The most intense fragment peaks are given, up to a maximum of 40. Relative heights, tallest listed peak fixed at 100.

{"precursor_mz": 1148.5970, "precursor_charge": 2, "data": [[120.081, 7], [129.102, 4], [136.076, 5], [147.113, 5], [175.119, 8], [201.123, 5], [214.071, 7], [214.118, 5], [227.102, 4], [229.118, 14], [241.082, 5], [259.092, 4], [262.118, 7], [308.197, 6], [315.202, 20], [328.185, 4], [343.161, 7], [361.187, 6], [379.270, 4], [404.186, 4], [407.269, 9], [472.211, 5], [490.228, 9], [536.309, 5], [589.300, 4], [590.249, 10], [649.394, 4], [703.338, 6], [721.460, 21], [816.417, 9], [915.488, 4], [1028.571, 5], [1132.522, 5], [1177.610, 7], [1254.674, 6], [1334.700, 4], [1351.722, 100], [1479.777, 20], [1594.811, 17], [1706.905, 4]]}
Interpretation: VEVNFINGAPPELVLLGENDR at M+1 90%
Mods: none; Matched intensity: 67%; Bonds covered: 13 of 20; Observed mass: 2295.179 Da (M+1 peak); Stretches of unproven order: V1-E2, N4-F5, I6-N7, G8-A9, P11-E12, G17-E18, N19-D20
Peak labels: 120.081 = Imm-F; 175.119 = y_1; 201.123 = a_2; 214.118 = VN internal; 227.102 = PE internal; 229.118 = b_2; 262.118 = NF internal; 328.185 = b_3; 343.161 = EVN internal; 361.187 = VNF internal; 404.186 = y_3; 490.228 = EVNF internal; 536.309 = PPELV internal; 589.300 = b_5; 590.249 = y_5; 649.394 = PPELVL internal; 703.338 = y_6; 816.417 = b_7; 915.488 = y_8; 1028.571 = y_9; 1254.674 = y_11; 1334.700 = y_12-17; 1351.722 = y_12; 1479.777 = b_14; 1706.905 = y_16

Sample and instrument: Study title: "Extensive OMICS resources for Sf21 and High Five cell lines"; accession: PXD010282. Species listed for the study: Spodoptera frugiperda and Trichoplusia ni. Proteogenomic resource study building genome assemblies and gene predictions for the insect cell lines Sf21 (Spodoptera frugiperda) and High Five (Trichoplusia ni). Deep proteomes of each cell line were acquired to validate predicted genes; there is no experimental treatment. Experimental condition: strain: Sf21; material: cells; extract: tryptic peptides, high pH reversed-phase prefractionated; method: MaxQuant Andromeda peak list, HCD FTMS. Protease: trypsin. Fragments with a clear isotope pattern were recalculated as singly charged ions.